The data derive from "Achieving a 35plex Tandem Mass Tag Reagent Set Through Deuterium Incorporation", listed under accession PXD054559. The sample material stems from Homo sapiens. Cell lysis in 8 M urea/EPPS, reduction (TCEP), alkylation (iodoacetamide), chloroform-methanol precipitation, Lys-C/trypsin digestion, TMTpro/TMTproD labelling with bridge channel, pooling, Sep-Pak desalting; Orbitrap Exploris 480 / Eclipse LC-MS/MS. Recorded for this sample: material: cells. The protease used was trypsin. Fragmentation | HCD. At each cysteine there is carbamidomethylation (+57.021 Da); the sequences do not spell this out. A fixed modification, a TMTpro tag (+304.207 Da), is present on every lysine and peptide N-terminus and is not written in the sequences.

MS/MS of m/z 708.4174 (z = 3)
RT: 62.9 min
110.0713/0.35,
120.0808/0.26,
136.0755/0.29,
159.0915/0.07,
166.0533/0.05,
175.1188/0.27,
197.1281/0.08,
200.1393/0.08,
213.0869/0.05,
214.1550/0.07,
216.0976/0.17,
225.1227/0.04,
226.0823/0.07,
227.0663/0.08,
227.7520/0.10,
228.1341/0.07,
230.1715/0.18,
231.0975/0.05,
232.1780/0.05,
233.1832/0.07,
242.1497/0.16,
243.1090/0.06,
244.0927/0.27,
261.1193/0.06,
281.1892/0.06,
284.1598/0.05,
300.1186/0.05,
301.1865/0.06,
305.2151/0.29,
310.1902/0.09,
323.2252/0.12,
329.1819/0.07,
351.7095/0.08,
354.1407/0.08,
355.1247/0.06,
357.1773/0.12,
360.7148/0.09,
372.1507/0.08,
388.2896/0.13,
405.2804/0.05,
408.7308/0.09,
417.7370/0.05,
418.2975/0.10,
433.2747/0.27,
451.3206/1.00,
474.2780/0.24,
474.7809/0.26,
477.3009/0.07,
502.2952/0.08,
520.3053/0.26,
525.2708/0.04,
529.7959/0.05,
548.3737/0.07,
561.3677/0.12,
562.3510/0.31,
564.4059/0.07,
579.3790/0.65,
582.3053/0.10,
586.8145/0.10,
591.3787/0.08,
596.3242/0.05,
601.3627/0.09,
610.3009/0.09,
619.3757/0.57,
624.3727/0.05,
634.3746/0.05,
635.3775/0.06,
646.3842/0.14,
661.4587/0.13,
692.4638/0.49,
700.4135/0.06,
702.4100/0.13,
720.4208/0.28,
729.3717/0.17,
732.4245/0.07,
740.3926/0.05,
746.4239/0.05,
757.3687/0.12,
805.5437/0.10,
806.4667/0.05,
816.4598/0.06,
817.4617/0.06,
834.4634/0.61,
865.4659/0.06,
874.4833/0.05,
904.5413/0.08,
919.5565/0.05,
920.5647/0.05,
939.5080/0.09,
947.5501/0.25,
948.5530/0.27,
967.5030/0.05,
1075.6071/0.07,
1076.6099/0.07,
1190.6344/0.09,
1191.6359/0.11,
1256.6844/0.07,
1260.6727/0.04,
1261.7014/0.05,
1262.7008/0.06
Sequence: QSVTNLQDQLLQK
Confidence: 0.99
Mods: only the fixed ones; Calculated monoisotopic mass: 2122.2243 Da; Error: +2.9 ppm; Explained intensity: 56%; Protein: Centlein (CNTLN, Q9NXG0); Species: Homo sapiens; Precursor neutral mass: 2122.230 Da; Stretches of unproven order: none
Assigned peaks: 200.1393: NL-28 internal, 214.1550: LQ-28 internal, 216.0976: TN internal, 228.1341: NL internal, 242.1497: LQ internal, 244.0927: QD internal, 305.2151: whole tag, 329.1819: TNL internal, 357.1773: LQD internal, 372.1507: QDQ internal, 405.2804: a1, 433.2747: b1, 451.3206: y1, 502.2952: b2-18, 520.3053: b2, 561.3677: y2-18, 562.3510: y2-17, 579.3790: y2, 591.3787: a3, 601.3627: b3-18, 619.3757: b3, 692.4638: y3, 702.4100: y9^2+, 720.4208: b4, 805.5437: y4, 806.4667: a5, 816.4598: b5-18, 834.4634: b5, 919.5565: a6, 920.5647: a6 13C, 947.5501: b6, 948.5530: b6 13C, 1075.6071: b7, 1076.6099: b7 13C, 1190.6344: b8, 1191.6359: b8 13C